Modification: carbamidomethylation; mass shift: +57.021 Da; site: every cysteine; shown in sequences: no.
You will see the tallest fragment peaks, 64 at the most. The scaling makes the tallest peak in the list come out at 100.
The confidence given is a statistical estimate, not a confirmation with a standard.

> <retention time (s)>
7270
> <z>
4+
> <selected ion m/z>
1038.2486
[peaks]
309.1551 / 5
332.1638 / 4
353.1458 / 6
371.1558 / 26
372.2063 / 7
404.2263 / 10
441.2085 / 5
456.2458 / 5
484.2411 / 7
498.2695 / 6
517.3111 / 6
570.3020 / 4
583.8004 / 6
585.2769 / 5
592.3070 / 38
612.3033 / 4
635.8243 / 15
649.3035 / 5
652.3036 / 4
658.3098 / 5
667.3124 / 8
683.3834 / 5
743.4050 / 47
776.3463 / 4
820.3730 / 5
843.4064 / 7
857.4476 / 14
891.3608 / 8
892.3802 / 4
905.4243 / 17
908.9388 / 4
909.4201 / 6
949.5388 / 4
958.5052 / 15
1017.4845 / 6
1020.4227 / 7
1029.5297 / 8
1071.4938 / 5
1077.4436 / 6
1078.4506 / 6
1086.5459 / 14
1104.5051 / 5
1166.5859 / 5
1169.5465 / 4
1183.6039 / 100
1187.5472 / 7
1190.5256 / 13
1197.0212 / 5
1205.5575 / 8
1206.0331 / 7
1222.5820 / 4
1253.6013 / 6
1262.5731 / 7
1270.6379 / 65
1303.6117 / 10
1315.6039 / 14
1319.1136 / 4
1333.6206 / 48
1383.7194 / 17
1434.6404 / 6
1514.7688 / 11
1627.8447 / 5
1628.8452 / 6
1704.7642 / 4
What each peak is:
* 404.2263 = y3 +TQR
* 517.3111 = y4 +L
* 743.4050 = y6 +PE
* 372.2063 = y6^2
* 857.4476 = y7 +N
* 958.5052 = y8 +T
* 1029.5297 = y9 +A
* 1086.5459 = y10 +G
* 1183.6039 = y11 +P
* 592.3070 = y11^2
* 1270.6379 = y12 +S
* 635.8243 = y12^2
* 1383.7194 = y13 +I
* 1514.7688 = y14 +M
* 1627.8447 = y15 +L
* 570.3020 = b5
* 683.3834 = b6 +L
* 843.4064 = b7 +C
* 1017.4845 = b9 +SS
* 1104.5051 = b10 +S
* 1205.5575 = b11 +T
* 1333.6206 = b12 +Q
* 667.3124 = b12^2
* 908.9388 = b17^2
* 1166.5859 = y11-NH3
* 583.8004 = y11-NH3^2
* 1253.6013 = y12-NH3
* 1187.5472 = b11-H2O
* 1315.6039 = b12-H2O
* 658.3098 = b12-H2O^2
* 1197.0212 = b22-NH3^2
* 332.1638 = int(MIS)
* 371.1558 = int(PASD)
* 441.2085 = int(PGATN)
* 484.2411 = int(PASDI)
* 1628.8452 = y15+i
Interpretation: YVIGHLCSSSTQPASDIYEDEGILMISPGATNPELTQR
P(correct): 99%
Competing matches: none
Mass error: -0.4 ppm | Cleavages seen: 20 of 37 | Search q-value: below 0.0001 | From protein: Leucine-specific-binding protein (livK, P04816) | Taxon: Escherichia coli | Neutral mass: 4148.965 Da | Residues the ladder does not order: Y1-H5, P13-I17, Y18-I23, P33-E34, T36-R38

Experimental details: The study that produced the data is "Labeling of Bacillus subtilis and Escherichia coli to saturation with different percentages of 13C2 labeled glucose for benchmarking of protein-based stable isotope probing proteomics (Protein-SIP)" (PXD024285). Species in the dataset: Escherichia coli and Bacillus subtilis subsp. subtilis 6051-HGW. Experimental condition: strain: K12; material: cells; medium: M9 minimal medium with glucose; treatment: glucose-2-13C labeling; dose: 0% 13C2 glucose (natural abundance). Protein cleavage by trypsin. Spectra from Q Exactive Plus, fragmentation method HCD.